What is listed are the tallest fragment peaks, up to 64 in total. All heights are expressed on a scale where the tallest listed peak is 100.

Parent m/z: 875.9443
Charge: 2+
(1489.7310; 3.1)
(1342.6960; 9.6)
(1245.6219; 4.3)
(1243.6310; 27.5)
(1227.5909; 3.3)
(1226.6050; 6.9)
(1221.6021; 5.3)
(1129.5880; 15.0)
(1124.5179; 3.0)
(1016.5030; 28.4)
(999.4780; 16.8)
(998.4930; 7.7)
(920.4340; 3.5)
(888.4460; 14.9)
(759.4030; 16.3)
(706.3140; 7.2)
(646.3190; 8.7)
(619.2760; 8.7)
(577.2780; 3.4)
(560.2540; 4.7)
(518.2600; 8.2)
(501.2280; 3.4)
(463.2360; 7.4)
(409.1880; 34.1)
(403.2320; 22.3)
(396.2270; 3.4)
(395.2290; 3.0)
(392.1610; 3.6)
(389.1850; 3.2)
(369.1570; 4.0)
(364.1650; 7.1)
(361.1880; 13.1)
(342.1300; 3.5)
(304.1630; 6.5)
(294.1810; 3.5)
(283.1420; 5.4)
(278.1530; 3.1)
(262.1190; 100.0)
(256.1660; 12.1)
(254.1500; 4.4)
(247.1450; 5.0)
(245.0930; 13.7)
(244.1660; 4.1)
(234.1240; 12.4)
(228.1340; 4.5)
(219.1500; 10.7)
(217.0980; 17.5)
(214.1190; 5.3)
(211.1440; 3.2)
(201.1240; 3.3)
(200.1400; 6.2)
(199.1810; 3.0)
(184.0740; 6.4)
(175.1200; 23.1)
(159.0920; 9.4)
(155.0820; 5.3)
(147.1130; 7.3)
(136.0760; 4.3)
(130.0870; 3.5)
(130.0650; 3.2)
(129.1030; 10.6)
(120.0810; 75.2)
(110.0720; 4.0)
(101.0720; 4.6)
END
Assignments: 175.1200 y1, 304.1630 y2, 403.2320 y3, 518.2600 y4, 646.3190 y5, 759.4030 y6, 888.4460 y7, 1016.5030 y8, 1129.5880 y9, 1243.6310 y10, 1342.6960 y11, 262.1190 b2, 409.1880 b3, 501.2280 y4-NH3, 998.4930 y8-H2O, 999.4780 y8-NH3, 1226.6050 y10-NH3, 245.0930 b2-NH3, 392.1610 b3-NH3, 234.1240 a2, 200.1400 internal-NI-CO, 214.1190 internal-VN, 219.1500 internal-FV-CO, 228.1340 internal-NI, 247.1450 internal-FV, 361.1880 internal-NFV, 101.0720 Q immonium, 120.0810 F immonium
Peptide matches:
  FNFVNIQELQDVER, 0.99
PTMs: none; Molecular formula: C78H119N21O25; Monoisotopic mass: 1749.8686 Da; Bond coverage: 12 of 13; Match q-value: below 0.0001; Protein: Replication protein A subunit (rpa-1, Q1K7R9); Residues: 291-304

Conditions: Organism of origin: Neurospora crassa. Conditions of this sample: strain: FGSC 2489; genotype: wild type; medium: Vogel's salts, pre-grown on 2% sucrose; treatment: D-xylose; dose: 2 mM; time: 2 minute. The digestion used trypsin. The measurements were made on Q Exactive.